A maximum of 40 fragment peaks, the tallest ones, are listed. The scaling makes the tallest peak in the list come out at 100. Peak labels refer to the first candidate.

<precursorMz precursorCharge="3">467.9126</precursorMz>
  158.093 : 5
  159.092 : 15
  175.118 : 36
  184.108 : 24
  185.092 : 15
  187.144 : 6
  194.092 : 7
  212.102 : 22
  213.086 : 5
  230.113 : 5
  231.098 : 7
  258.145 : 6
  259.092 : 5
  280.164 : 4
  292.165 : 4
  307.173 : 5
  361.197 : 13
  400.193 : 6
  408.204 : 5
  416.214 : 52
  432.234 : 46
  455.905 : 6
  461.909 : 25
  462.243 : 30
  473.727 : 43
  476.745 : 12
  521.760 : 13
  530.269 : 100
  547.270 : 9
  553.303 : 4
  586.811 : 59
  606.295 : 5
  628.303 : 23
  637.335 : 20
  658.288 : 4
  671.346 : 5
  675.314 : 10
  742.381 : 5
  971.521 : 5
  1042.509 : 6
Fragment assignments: {"y1": 175.118, "y2": 361.197, "y3": 432.234, "y5": 675.314, "y6 2+": 416.214, "y7 2+": 473.727, "y8 2+": 530.269, "y9 2+": 586.811, "y10 2+": 637.335, "b2": 230.113, "y1-NH3": 158.093, "y5-NH3": 658.288, "y8-NH3": 1042.509, "y8-NH3 2+": 521.760, "b2-H2O": 212.102, "b2-NH3": 213.086, "b5-H2O": 553.303, "b8-H2O 2+": 476.745, "prec-H2O 3+": 461.909, "int DRQ": 400.193, "Imm-W": 159.092, "prec-H2O 3+ isotope": 462.243}
First choice: QTILDRQDAWR, almost certain, 99%
Precursor error: -0.1 ppm | Intensity explained: 78% | Cleavages seen: 9 of 10 | Precursor neutral mass: 1400.716 Da

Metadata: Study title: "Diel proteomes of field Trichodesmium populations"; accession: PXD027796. Sample conditions: organism: Trichodesmium; material: colonies of mixed morphology; setting: open ocean surface, subtropical Atlantic; extract: SDS protein extract, tryptic digest. Protease: trypsin. Acquisition was done on Q Exactive HF.